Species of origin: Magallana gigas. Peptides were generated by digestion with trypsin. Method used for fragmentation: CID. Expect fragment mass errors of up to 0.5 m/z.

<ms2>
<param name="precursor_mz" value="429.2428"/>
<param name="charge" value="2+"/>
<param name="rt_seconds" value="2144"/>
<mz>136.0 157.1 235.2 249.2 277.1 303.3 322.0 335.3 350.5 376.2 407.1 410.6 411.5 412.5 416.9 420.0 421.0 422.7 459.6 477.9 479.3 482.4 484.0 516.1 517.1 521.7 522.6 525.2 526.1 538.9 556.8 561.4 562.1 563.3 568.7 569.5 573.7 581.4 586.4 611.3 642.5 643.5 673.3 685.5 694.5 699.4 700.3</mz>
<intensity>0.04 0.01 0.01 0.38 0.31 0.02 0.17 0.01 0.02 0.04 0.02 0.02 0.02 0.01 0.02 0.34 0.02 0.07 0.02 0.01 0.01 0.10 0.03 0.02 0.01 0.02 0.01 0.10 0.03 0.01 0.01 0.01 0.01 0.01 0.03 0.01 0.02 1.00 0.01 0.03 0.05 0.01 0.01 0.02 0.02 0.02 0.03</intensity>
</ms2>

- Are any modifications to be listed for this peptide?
  No, nothing to report.

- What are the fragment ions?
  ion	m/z
y4	482.4
y5	581.4
y6	694.5
b2	277.1
b3	376.2
a2	249.2
prec-H2O++	420.0

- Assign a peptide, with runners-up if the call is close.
  1. YIVFTSK: probable

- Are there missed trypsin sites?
  None.

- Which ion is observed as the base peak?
  At m/z 581.4: y5, corresponding to the last 5 residues (VFTSK), charge 1+.

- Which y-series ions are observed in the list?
  y4, y5 and y6.